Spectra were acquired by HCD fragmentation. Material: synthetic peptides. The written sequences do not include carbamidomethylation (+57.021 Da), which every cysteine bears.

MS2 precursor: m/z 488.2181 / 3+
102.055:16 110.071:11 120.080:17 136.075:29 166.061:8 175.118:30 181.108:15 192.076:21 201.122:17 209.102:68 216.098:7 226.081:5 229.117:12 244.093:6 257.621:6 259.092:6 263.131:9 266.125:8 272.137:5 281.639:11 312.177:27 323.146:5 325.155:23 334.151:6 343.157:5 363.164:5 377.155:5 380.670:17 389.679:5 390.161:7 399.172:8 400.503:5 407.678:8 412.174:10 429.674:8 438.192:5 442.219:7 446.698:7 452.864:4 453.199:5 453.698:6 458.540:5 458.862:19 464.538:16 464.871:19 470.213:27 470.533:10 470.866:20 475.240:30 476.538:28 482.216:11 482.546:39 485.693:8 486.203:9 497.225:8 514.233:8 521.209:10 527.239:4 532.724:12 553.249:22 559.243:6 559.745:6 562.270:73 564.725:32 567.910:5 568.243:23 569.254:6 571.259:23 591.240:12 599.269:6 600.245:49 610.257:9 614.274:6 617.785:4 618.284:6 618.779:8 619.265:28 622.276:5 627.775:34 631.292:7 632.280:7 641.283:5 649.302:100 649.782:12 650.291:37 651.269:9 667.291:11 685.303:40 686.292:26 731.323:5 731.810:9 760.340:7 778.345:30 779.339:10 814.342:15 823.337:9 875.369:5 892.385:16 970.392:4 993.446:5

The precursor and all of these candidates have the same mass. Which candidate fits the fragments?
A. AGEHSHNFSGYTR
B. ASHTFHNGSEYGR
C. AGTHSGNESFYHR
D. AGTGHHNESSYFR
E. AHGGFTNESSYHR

Select E (AHGGFTNESSYHR). The matched b and y ions number 2 for A, 2 for B, 3 for C, 1 for D and 24 for E.

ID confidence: confident
Peak assignments:
649.302 y5+
562.270 y4+
209.102 b2+
685.303 b7+
482.546 prec-NH3+++
627.775 y11++
475.240 y3+
175.118 y1+
778.345 y6+
136.075 Imm-Y
619.265 y11-NH3++
312.177 y2+
470.213 b5+
325.155 y5++
571.259 b6+
553.249 b6-H2O+
464.871 y12+++ isotope
380.670 y6-H2O++
120.080 Imm-F
464.538 y12+++
892.385 y7+
102.055 Imm-E
814.342 b8+
181.108 a2+
667.291 b7-H2O+
482.216 prec-H2O+++
110.071 Imm-H
281.639 y4++
618.779 y11-H2O++
497.225 y8++
407.678 b8++
266.125 b3+
216.098 int(TN)
760.340 y6-H2O+
442.219 a5+
631.292 y5-H2O+
446.698 y7++
632.280 y5-NH3+
334.151 b7-H2O++
244.093 int(NE)
599.269 y10++
875.369 y7-NH3+
993.446 y8+
363.164 int(FTN)
226.081 int(NE-H2O)
389.679 y6++
343.157 b7++
323.146 b4+
970.392 b10-H2O+